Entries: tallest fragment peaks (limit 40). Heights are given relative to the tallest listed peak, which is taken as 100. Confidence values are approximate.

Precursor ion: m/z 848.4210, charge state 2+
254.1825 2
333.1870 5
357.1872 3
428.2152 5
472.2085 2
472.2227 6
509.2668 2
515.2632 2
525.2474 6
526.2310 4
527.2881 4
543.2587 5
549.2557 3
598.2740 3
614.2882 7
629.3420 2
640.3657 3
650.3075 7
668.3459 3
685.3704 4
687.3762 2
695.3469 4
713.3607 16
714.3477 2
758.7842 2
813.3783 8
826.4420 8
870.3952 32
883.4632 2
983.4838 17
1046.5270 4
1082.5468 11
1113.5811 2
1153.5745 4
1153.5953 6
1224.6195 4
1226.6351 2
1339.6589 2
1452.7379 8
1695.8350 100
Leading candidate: WGLDAAVIGYTTDTGR
Certainty: 99%
Mods: none; Explained intensity: 85%; Bond coverage: 11 of 15; Protein: Phosphoribosylformylglycinamidine synthase subunit PurL (purL, Q9A5F0); Residues: 339-354; Residues whose order the peaks leave open: W1-G2, T12-D13, T14-R16
Fragment assignments:
333.1870 y3
357.1872 b3
472.2227 b4
515.2632 a5
525.2474 b5-H2O
543.2587 b5
549.2557 y5
614.2882 b6
650.3075 y6
685.3704 a7
695.3469 b7-H2O
713.3607 b7
813.3783 y7
826.4420 b8
870.3952 y8
883.4632 b9
983.4838 y9
1046.5270 b10
1082.5468 y10
1153.5745 y11
1224.6195 y12
1339.6589 y13
1452.7379 y14
1695.8350 precursor

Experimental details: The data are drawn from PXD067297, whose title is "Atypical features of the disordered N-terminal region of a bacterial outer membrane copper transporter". Sample species: Caulobacter vibrioides NA1000. Recorded for this sample: strain: NA1000; medium: PYE. The protease used was trypsin. Spectra from timsTOF Pro.